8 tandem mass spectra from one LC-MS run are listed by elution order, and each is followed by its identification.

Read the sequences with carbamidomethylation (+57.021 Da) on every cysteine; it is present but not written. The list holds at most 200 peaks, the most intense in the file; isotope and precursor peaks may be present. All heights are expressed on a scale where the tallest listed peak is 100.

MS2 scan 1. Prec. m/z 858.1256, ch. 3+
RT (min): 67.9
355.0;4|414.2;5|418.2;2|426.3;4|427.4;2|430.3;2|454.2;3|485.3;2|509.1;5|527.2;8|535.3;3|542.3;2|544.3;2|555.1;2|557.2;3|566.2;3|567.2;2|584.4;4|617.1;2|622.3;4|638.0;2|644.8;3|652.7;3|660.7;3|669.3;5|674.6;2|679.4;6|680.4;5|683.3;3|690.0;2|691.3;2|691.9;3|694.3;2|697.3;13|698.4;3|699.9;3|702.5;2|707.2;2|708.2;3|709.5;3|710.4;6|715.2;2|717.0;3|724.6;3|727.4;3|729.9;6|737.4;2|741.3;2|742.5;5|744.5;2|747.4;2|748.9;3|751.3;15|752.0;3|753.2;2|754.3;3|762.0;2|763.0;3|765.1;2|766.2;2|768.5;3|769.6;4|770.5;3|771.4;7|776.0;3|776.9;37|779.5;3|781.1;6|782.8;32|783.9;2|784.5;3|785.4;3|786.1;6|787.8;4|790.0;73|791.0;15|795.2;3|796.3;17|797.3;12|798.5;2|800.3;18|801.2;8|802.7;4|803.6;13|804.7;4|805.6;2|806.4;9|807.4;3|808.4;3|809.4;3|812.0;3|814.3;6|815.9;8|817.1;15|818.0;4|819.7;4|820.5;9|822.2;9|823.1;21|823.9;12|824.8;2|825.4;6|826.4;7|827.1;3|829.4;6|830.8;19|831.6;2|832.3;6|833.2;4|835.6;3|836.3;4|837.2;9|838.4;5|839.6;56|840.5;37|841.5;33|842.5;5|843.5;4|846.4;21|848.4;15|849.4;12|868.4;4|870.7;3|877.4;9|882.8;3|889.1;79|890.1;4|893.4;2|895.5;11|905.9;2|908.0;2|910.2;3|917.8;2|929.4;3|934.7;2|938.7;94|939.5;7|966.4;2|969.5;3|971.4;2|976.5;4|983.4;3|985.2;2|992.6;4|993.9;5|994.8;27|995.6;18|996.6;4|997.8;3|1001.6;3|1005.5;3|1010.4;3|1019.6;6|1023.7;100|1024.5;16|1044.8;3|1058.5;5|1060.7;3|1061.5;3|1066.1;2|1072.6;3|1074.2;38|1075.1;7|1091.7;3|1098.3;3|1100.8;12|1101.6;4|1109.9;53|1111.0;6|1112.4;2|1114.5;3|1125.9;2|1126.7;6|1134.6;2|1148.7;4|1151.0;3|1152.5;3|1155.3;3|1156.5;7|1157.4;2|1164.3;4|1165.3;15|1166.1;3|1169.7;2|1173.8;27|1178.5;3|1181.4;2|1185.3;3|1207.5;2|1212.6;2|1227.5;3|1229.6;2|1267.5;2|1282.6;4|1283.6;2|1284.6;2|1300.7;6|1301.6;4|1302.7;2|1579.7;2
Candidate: LLQATGIVVVPGSGFGQAPGTYHFR, probability 99%
Elemental formula: C119H182N32O32 | Precursor error: -1.9 ppm | Precursor neutral mass: 2571.355 Da
Identified fragments:
622.3 → y4
877.4 → y7
790.0 → y15 2+
839.6 → y16 2+
889.1 → y17 2+
938.7 → y18 2+
1023.7 → y20 2+
1074.2 → y21 2+
1109.9 → y22 2+
1173.8 → y23 2+
782.8 → y23 3+
820.5 → y24 3+
426.3 → b4
584.4 → b6
697.3 → b7
796.3 → b8
895.5 → b9
994.8 → b10
1091.7 → b11
1148.7 → b12
848.4 → b18 2+
1100.8 → y22-H2O 2+
698.4 → b7 M+1
995.6 → b10 M+1

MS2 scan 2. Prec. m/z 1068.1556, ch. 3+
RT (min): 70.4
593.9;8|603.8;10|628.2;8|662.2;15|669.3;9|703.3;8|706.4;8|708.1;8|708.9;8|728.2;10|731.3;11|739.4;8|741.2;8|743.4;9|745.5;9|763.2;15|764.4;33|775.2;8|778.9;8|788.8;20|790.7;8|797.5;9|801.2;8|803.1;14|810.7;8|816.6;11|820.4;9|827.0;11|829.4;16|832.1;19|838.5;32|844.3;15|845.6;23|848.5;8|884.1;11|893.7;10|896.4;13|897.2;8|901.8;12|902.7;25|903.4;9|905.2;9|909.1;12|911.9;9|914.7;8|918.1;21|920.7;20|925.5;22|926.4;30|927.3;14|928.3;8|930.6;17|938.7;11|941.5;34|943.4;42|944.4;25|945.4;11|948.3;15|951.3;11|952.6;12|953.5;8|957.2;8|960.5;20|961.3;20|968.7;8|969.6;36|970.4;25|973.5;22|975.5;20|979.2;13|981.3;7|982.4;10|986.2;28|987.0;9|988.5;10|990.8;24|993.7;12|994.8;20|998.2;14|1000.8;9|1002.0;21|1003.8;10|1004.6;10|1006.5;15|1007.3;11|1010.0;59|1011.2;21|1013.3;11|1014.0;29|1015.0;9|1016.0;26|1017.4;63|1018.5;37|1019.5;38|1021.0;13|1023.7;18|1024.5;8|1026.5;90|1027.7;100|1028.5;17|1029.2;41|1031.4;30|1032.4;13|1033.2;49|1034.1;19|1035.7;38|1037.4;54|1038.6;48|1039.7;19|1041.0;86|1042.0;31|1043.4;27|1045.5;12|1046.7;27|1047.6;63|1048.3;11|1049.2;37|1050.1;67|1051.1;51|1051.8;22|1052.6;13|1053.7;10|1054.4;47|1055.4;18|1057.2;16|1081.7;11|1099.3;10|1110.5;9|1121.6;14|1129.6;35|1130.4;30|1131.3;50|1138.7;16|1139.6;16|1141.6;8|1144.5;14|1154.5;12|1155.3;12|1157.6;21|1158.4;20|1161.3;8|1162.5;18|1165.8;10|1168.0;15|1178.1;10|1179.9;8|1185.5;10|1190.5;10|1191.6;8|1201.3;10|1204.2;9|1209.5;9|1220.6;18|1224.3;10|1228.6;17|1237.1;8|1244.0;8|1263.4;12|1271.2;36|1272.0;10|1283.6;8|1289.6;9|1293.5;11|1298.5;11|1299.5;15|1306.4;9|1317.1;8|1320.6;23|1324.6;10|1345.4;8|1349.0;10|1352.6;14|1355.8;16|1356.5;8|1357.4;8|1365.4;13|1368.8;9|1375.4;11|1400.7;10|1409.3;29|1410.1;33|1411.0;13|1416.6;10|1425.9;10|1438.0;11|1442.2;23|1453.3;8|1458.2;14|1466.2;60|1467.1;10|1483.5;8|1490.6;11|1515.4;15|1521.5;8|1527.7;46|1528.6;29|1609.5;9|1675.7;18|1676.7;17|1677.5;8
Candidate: RYPNAEIVWCQEEPMNMGAYTYINPR, probability 99%
Elemental formula: C141H208N38O42S3 | Precursor error: -0.6 ppm | Precursor neutral mass: 3201.445 Da
Identified fragments:
662.2 → y5
763.2 → y6
926.4 → y7
1054.4 → y9
1185.5 → y10
1299.5 → y11
1527.7 → y13
764.4 → y13 2+
893.7 → y15 2+
1037.4 → y17 2+
1179.9 → y19 2+
1442.2 → y24 2+
731.3 → b6
844.3 → b7
943.4 → b8
1129.6 → b9
1289.6 → b10
1675.7 → b13
838.5 → b13 2+
952.6 → b15 2+
1220.6 → b20 2+
1271.2 → b21 2+
1352.6 → b22 2+
1409.3 → b23 2+
1466.2 → b24 2+
927.3 → y7 M+1
944.4 → b8 M+1
1055.4 → y9 M+1
1528.6 → y13 M+1
1676.7 → b13 M+1

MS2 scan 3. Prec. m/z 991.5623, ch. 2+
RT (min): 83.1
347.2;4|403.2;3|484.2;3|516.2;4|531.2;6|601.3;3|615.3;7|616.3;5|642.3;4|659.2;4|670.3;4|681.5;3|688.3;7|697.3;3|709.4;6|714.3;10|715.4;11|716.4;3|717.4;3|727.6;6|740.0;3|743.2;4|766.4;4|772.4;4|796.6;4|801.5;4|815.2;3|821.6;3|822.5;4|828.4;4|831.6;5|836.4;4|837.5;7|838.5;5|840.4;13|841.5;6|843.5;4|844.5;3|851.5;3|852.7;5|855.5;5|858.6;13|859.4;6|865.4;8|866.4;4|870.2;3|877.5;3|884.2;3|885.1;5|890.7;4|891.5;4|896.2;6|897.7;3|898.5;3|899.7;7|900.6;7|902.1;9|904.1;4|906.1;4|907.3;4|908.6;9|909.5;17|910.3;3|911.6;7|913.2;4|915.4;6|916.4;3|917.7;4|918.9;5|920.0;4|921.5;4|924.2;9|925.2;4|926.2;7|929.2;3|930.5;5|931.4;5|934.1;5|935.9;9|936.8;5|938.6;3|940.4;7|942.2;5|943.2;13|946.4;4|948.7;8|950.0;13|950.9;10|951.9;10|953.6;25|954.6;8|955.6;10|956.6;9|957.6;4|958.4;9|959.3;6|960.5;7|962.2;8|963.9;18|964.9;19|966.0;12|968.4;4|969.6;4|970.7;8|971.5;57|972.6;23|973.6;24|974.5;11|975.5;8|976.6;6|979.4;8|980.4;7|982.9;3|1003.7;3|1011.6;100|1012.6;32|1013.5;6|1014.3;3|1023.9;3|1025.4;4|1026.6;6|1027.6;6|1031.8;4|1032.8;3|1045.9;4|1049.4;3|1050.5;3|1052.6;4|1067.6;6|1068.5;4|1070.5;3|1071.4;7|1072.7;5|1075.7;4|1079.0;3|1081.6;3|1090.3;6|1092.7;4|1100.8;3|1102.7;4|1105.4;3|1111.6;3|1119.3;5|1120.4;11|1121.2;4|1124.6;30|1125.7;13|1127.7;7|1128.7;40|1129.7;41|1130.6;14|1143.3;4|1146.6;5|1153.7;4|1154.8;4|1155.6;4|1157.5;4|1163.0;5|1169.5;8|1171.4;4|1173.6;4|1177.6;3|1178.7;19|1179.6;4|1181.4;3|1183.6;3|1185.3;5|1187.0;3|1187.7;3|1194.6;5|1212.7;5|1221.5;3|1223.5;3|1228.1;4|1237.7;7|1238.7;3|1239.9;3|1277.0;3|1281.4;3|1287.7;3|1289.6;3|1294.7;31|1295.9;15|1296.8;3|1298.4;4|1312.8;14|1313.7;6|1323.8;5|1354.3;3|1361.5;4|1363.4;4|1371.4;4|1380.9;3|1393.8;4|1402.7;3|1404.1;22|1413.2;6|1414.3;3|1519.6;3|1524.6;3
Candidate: TSELSAVGLLPAALQGIDVK, probability 90%
Elemental formula: C88H152N22O29 | Precursor error: +0.2 ppm | Precursor neutral mass: 1981.110 Da
Identified fragments:
531.2 → y5
772.4 → y7
843.5 → y8
1011.6 → y10
1124.6 → y11
1237.7 → y12
1294.7 → y13
1393.8 → y14
688.3 → b7
858.6 → b9
971.5 → b10
1323.8 → b14
670.3 → b7-H2O
840.4 → b9-H2O
953.6 → b10-H2O
403.2 → a4
841.5 → b9-H2O M+1
859.4 → b9 M+1
954.6 → b10-H2O M+1
972.6 → b10 M+1
1012.6 → y10 M+1
1125.7 → y11 M+1
1238.7 → y12 M+1
1295.9 → y13 M+1

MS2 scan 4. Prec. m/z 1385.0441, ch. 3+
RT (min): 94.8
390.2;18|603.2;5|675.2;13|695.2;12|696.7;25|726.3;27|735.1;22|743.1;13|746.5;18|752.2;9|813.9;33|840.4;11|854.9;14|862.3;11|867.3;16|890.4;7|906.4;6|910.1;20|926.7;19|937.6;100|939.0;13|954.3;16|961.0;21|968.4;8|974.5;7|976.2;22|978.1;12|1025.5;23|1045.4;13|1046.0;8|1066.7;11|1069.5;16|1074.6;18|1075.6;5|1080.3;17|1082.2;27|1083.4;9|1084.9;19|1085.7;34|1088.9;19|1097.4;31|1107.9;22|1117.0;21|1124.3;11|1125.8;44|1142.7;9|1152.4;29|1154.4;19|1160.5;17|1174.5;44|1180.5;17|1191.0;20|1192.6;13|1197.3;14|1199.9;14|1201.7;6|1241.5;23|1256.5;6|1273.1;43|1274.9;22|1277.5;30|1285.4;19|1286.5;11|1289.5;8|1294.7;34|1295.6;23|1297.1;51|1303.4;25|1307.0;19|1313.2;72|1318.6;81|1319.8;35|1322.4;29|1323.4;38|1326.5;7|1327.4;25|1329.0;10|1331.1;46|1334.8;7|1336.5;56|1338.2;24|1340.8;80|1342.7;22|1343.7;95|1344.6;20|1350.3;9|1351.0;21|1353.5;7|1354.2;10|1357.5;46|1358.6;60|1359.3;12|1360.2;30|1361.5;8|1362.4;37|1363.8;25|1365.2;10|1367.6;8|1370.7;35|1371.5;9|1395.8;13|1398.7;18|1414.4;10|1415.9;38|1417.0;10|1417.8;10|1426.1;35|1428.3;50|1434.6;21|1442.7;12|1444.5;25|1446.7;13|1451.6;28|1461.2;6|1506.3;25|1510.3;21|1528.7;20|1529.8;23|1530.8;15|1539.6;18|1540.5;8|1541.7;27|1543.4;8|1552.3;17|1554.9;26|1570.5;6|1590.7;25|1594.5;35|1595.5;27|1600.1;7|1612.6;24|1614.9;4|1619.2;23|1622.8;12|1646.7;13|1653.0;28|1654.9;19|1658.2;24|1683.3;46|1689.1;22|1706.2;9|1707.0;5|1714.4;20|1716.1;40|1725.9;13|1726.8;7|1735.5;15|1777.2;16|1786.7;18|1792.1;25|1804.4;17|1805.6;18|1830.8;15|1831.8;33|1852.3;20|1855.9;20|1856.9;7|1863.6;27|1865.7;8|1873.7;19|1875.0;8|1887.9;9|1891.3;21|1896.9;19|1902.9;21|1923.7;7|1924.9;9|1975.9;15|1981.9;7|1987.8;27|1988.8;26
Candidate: DVNVPVVGGHAGVTILPLLSQVNPPCSFTSEEISYLTSR, probability 90%
Elemental formula: C184H294N48O59S | Precursor error: -2.3 ppm | Precursor neutral mass: 4152.110 Da
Identified fragments:
726.3 → y6
968.4 → y8
1097.4 → y9
937.6 → y16 2+
1987.8 → y17
1313.2 → y23 2+
1554.9 → y28 2+
1716.1 → y32 2+
1863.6 → y35 2+
974.5 → b10
1201.7 → b13
1415.9 → b15
813.9 → b17 2+
926.7 → b19 2+
1658.2 → b32 2+
1714.4 → b33 2+
1528.7 → b16 or b30 2+
1417.0 → b15 M+1
1988.8 → y17 M+1

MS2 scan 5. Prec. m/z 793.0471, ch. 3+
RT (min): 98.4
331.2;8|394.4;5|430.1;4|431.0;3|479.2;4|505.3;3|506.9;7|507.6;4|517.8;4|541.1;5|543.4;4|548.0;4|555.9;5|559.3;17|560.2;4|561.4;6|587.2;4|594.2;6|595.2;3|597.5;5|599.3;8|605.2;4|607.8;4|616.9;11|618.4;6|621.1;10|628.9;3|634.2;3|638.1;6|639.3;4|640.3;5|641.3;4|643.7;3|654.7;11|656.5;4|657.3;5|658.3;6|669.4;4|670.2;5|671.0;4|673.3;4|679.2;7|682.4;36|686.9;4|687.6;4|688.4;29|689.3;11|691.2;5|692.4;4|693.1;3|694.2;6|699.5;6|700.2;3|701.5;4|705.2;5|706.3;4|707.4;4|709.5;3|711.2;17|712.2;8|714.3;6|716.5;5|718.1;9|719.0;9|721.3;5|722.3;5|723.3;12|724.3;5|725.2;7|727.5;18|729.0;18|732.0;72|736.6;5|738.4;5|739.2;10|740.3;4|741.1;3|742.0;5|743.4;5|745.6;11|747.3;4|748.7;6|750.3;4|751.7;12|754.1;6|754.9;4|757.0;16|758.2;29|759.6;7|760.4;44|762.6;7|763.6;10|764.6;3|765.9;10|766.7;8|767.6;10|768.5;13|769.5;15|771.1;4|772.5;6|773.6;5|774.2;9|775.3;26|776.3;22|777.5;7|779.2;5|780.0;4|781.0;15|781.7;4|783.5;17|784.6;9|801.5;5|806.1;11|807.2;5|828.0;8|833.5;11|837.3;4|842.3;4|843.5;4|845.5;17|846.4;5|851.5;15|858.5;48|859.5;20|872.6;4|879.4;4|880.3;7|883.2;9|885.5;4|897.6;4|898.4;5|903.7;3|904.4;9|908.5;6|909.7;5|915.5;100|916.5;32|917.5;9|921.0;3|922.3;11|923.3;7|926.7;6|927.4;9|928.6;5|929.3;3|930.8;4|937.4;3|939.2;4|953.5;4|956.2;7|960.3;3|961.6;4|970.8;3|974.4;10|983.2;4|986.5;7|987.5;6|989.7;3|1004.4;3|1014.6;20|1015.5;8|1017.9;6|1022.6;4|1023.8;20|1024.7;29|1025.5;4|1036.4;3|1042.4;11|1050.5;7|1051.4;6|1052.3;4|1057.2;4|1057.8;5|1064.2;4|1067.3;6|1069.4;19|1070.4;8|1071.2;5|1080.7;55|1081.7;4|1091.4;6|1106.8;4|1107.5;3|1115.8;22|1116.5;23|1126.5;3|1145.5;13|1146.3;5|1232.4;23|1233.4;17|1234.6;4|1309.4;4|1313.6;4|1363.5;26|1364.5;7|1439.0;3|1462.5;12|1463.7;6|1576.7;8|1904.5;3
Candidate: YDDLSEQAFYMVGGIEEVIAK, probability 99%
Elemental formula: C107H161N23O36S | Precursor error: -0.0 ppm | Precursor neutral mass: 2376.119 Da
Identified fragments:
331.2 → y3
559.3 → y5
688.4 → y6
801.5 → y7
858.5 → y8
915.5 → y9
1014.6 → y10
1145.5 → y11
654.7 → y12 2+
594.2 → b5
723.3 → b6
922.3 → b8
1069.4 → b9
1232.4 → b10
616.9 → b10 2+
1363.5 → b11
682.4 → b11 2+
1462.5 → b12
732.0 → b12 2+
760.4 → b13 2+
1576.7 → b14
845.5 → b15 2+
974.4 → b17 2+
1023.8 → b18 2+
1080.7 → b19 2+
1116.5 → b20 2+
783.5 → y7-H2O
705.2 → b6-H2O
904.4 → b8-H2O
927.4 → y17-NH3 2+ or y17-H2O 2+
560.2 → y5 M+1
689.3 → y6 M+1
724.3 → b6 M+1
784.6 → y7-H2O M+1
859.5 → y8 M+1
916.5 → y9 M+1
923.3 → b8 M+1
1015.5 → y10 M+1
1070.4 → b9 M+1
1146.3 → y11 M+1
1233.4 → b10 M+1
1364.5 → b11 M+1
1463.7 → b12 M+1

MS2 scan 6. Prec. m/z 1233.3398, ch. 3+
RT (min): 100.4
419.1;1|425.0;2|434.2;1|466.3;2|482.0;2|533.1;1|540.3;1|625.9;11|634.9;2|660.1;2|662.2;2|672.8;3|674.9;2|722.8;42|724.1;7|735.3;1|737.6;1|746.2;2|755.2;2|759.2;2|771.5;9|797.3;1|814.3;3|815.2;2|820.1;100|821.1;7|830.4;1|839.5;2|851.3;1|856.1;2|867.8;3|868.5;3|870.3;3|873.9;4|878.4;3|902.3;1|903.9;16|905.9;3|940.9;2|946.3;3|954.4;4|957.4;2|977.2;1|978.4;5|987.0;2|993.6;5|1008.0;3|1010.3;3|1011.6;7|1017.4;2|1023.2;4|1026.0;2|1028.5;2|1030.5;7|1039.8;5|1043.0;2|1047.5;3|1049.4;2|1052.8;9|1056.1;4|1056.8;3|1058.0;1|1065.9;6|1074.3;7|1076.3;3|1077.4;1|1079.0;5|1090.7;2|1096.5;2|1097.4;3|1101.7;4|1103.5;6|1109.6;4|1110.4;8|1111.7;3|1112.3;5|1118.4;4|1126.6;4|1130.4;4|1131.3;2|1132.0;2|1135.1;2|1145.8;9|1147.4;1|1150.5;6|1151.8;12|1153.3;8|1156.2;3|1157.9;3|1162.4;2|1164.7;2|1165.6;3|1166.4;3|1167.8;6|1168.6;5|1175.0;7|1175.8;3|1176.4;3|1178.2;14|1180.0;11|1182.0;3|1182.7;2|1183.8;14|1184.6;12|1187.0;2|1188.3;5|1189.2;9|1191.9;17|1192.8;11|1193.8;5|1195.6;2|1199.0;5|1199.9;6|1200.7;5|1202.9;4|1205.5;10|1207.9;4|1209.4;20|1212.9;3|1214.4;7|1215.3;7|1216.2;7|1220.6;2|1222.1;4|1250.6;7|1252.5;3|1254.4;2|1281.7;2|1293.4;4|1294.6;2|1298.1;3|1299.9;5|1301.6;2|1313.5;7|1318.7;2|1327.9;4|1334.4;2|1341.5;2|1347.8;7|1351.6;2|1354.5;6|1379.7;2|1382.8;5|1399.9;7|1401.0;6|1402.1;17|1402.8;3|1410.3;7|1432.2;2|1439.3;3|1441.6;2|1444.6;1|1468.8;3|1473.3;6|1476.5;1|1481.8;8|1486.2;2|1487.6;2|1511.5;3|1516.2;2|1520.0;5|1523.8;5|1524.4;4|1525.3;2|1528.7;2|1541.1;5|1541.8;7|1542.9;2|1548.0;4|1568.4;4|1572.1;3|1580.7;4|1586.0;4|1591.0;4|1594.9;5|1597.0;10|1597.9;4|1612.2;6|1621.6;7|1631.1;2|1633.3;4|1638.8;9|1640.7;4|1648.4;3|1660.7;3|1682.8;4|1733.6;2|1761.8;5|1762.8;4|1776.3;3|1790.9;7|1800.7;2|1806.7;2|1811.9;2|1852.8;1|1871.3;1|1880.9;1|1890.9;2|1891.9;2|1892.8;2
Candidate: SSPAPVLPFPPPMYLPVTPAPPPPPPVIQEVEAIR, probability 90%
Elemental formula: C177H273N39O45S | Precursor error: -0.5 ppm | Precursor neutral mass: 3696.998 Da
Identified fragments:
1250.6 → y11
625.9 → y11 2+
1347.8 → y12
722.8 → y13 2+
1541.8 → y14
771.5 → y14 2+
1638.8 → y15
820.1 → y15 2+
903.9 → y17 2+
1052.8 → y20 2+
1402.1 → y26 2+
993.6 → b10
1090.7 → b11
1481.8 → b14
1594.9 → b15
1790.9 → b17
1597.0 → b31-H2O 2+
1542.9 → y14 M+1

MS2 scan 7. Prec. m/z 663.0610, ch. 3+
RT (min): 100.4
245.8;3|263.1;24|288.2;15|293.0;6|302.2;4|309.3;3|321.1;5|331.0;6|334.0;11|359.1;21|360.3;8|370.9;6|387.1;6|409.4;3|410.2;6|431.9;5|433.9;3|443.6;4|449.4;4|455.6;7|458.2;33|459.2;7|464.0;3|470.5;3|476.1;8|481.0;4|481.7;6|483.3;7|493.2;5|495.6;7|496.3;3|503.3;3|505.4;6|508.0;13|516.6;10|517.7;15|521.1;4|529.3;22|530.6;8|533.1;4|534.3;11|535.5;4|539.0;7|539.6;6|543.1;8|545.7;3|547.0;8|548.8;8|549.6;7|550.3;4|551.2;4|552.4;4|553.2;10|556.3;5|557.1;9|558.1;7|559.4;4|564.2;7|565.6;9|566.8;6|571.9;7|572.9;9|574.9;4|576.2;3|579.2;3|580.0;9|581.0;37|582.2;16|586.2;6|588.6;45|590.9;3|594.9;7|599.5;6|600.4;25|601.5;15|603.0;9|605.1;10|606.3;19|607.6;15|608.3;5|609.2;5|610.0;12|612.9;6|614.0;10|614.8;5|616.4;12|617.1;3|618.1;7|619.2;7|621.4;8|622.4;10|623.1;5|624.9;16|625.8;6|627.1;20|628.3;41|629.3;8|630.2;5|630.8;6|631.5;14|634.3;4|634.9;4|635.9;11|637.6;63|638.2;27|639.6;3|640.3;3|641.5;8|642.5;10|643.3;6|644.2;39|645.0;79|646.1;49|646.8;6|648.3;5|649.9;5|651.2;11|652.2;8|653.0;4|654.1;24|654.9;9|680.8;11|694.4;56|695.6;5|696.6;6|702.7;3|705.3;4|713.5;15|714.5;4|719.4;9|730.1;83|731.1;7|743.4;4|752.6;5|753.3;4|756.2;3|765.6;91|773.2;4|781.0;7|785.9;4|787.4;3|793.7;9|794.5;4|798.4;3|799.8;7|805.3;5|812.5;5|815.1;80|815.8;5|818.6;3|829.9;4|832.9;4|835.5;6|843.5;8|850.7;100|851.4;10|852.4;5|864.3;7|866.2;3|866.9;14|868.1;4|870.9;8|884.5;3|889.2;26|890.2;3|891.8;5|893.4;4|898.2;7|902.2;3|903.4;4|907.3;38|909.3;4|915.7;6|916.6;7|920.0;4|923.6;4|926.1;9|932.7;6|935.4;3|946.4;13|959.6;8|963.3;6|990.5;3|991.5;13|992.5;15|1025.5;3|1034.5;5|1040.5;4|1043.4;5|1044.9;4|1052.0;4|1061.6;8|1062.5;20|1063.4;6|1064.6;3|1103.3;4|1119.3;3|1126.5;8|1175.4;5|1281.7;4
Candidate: LPPPATAAAATAAAVLAAVALR, probability 90%
Elemental formula: C90H155N25O25 | Precursor error: -0.7 ppm | Precursor neutral mass: 1986.161 Da
Identified fragments:
288.2 → y2
359.1 → y3
458.2 → y4
529.3 → y5
600.4 → y6
713.5 → y7
812.5 → y8
1025.5 → y11
1126.5 → y12
889.2 → y20 2+
476.1 → b5
648.3 → b7
719.4 → b8
588.6 → b14 2+
637.6 → b15 2+
694.4 → b16 2+
730.1 → b17 2+
765.6 → b18 2+
815.1 → b19 2+
850.7 → b20 2+
907.3 → b21 2+
459.2 → y4 M+1
714.5 → y7 M+1

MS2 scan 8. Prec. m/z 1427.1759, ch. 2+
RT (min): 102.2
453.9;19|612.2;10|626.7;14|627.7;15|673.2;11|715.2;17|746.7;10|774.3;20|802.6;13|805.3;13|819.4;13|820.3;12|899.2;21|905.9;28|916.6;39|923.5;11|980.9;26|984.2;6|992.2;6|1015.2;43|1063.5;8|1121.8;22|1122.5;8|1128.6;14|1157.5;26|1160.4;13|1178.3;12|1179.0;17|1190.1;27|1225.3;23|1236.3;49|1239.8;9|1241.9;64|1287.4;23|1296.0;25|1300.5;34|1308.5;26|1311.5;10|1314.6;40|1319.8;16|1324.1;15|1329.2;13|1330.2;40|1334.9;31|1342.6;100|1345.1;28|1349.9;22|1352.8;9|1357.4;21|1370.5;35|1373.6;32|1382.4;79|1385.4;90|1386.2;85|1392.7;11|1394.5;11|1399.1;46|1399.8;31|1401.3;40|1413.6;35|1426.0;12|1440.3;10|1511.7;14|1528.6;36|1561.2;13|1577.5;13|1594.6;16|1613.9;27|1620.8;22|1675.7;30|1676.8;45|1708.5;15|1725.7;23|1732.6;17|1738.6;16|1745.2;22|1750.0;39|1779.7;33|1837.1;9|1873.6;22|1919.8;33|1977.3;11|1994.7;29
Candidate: ATNGDTFLGGEDFDATLLNYLVSEYK, probability 90%
Elemental formula: C128H189N29O45 | Precursor error: -0.7 ppm | Precursor neutral mass: 2852.337 Da
Identified fragments:
1015.2 → y8
1342.6 → y11
1413.6 → y12
1528.6 → y13
1675.7 → y14
1919.8 → y16
820.3 → b8
1178.3 → b12
1725.7 → b17
1511.7 → y13-NH3
1160.4 → b12-H2O
1594.6 → b16-H2O

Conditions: The protein sample was treated with trypsin for digestion. How were the ions fragmented? By CID. Low-resolution MS/MS; allow 0.5 m/z on fragment masses.